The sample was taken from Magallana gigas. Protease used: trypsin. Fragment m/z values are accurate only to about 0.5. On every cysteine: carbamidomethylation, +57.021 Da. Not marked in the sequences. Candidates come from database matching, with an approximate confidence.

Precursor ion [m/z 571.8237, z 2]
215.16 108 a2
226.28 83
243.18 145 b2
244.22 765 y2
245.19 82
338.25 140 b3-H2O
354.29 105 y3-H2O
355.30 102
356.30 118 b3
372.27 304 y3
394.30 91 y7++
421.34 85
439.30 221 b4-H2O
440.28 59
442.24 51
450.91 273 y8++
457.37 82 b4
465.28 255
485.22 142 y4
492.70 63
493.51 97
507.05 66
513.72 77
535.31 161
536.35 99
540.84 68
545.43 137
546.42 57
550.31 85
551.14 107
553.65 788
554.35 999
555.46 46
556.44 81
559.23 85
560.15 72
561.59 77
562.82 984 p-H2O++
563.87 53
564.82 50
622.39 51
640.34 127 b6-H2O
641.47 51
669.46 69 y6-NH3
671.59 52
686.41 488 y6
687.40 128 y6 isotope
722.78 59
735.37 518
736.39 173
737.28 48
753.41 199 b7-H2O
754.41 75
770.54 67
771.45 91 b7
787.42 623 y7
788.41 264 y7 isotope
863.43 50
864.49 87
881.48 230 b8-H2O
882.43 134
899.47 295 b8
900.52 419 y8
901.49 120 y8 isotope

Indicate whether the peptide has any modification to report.
No reportable modification.

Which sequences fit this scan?
ELLTNSIQPK
Confidence: high